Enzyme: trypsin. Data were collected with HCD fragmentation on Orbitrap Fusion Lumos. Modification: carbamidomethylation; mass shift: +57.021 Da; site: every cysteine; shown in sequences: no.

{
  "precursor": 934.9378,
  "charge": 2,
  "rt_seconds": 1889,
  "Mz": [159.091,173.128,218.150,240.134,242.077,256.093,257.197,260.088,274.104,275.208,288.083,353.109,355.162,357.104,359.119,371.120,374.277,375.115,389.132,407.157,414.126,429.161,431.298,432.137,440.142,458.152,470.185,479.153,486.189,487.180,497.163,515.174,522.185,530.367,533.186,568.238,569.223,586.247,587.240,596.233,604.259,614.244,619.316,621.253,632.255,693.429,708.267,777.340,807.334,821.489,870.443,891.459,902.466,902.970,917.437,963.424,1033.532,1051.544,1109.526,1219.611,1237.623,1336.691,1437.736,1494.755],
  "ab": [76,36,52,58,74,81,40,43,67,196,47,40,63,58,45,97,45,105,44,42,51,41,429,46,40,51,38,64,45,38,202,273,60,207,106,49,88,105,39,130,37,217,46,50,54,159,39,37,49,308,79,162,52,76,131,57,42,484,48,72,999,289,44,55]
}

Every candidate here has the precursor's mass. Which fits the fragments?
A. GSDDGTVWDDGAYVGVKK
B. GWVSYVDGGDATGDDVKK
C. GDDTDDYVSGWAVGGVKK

The answer is A, GSDDGTVWDDGAYVGVKK. Ion matches (b and y): 17 for A, 2 for B and 5 for C.

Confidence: firm, 99%
Annotation: 159.091 imm W; 242.077 b3-H2O; 256.093 internal-DGT-H2O; 257.197 y2-H2O; 260.088 b3; 274.104 internal-DGT; 275.208 y2; 288.083 internal-DDG; 357.104 b4-H2O; 359.119 internal-DDGA; 374.277 y3; 375.115 b4; 389.132 internal-DDGT; 407.157 internal-DGAY; 414.126 b5-H2O; 431.298 y4; 432.137 b5; 515.174 b6-H2O; 530.367 y5; 533.186 b6; 604.259 a7; 614.244 b7-H2O; 619.316 y11^2; 632.255 b7; 693.429 y6; 821.489 y8; 1033.532 y10-H2O; 1051.544 y10; 1219.611 y11-H2O; 1237.623 y11; 1336.691 y12; 1437.736 y13; 1494.755 y14